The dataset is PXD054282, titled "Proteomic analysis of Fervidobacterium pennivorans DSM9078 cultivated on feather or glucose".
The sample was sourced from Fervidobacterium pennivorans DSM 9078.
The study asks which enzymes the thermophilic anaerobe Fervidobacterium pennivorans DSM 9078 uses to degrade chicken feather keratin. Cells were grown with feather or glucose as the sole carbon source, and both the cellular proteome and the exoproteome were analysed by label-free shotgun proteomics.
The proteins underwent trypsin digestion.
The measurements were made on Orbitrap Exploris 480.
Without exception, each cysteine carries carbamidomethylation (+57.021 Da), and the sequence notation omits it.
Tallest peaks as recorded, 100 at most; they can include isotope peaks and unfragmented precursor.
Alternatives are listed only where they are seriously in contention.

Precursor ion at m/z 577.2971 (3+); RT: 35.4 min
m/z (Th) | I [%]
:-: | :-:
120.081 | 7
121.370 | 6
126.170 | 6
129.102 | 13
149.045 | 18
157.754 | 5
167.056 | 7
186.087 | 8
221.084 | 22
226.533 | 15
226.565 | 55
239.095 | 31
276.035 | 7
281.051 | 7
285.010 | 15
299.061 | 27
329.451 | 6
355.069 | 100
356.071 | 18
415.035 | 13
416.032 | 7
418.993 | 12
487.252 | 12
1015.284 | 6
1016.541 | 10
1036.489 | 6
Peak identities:
487.252,y4
1016.541,y9
186.087,b2 +AN
129.102,y1-H2O
120.081,Imm-F
Best candidate: ANTSPDKPTLFAPENK (low, 60%)
Observed mass: 1728.869 Da